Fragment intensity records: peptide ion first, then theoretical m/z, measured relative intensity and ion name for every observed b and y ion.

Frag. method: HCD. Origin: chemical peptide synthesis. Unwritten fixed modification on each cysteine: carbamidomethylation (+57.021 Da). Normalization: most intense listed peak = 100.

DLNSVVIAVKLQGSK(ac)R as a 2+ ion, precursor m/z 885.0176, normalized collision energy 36
175.119 12 y1
229.118 39 b2
343.161 25 b3
430.193 37 b4
489.278 9 y4
529.262 10 b5
617.337 11 y5
730.421 43 y6
858.516 61 y7
957.584 42 y8
1028.621 100 y9
1141.705 89 y10
1240.774 95 y11
1339.842 22 y12
1426.874 9 y13

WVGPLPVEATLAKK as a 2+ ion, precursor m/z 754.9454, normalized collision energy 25
147.113 4 y1
275.208 3 y2
286.155 22 b2
343.176 7 b3
346.245 3 y3
459.329 1 y4
478.792 16 y9^2
535.334 2 y10^2
553.313 9 b5
583.861 11 y11^2
612.372 100 y12^2
631.414 3 y6
661.906 10 y13^2
760.456 4 y7
859.525 2 y8
878.477 2 b8
956.578 45 y9
1069.662 3 y10
1166.714 12 y11
1223.736 53 y12
1234.683 2 b12
1322.804 2 y13

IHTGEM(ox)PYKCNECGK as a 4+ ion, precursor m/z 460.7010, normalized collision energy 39
147.113 49 y1
204.134 53 y2
251.150 100 b2
269.635 6 b5^2
352.198 21 b3
364.165 69 y3
409.219 17 b4
448.192 16 y7^2
493.208 16 y4
529.723 16 y8^2
538.262 88 b5
578.250 28 y9^2
607.250 23 y5
685.297 5 b6
767.281 52 y6
895.376 36 y7
1058.439 18 y8

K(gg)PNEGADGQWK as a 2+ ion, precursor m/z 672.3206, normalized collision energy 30
147.113 25 y1
333.192 47 y2
340.198 46 b2
454.241 16 b3
461.251 2 y3
506.228 3 b9^2
518.272 56 y4
551.252 30 y10^2
583.283 27 b4
599.268 6 b10^2
633.299 14 y5
640.305 7 b5
704.336 8 y6
711.342 8 b6
761.358 52 y7
826.369 24 b7
883.390 6 b8
890.400 25 y8
1004.443 70 y9
1011.449 37 b9
1101.496 100 y10
1197.528 12 b10

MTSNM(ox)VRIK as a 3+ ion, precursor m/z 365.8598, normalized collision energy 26
147.113 23 y1
233.095 8 b2
260.197 7 y2
388.726 42 y6^2
416.298 24 y3
432.242 100 y7^2
482.766 91 y8^2
515.366 34 y4
662.402 23 y5
776.445 30 y6

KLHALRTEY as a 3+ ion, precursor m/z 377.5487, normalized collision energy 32
182.081 100 y1
190.126 13 b3^2
225.645 1 b4^2
242.186 7 b2
379.245 16 b3
410.761 2 b7^2
412.171 1 y3
445.230 49 y7^2
450.282 3 b4
475.283 6 b8^2
501.772 9 y8^2
568.273 30 y4
681.357 40 y5
752.394 56 y6
889.453 3 y7